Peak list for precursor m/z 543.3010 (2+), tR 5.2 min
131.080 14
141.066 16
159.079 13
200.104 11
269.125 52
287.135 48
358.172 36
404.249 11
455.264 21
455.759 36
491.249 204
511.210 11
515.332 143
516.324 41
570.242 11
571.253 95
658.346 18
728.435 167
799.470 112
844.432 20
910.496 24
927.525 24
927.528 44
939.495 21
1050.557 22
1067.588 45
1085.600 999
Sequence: GTQAPNLKEK (99%)
Modifications: none
Molecular formula: C46H80N14O16
Error: -0.2 ppm
Intensity explained: 71%
Bond coverage: 5 of 9
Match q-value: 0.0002
Peak identities: 131.080 -> a2; 141.066 -> b2-H2O; 159.079 -> b2; 269.125 -> b3-H2O; 287.135 -> b3; 358.172 -> b4; 404.249 -> y3; 455.264 -> y8-H2O 2+; 455.759 -> y8-NH3 2+; 728.435 -> y6; 799.470 -> y7; 910.496 -> y8-NH3; 927.525 -> y8; 939.495 -> b9; 1085.600 -> parent

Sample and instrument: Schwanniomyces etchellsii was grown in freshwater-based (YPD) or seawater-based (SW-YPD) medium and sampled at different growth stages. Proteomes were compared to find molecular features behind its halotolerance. Recorded for this sample: organism: Schwanniomyces etchellsii; strain: CECT 11406; material: yeast cells. Digested with trypsin. Measured on TripleTOF 6600+.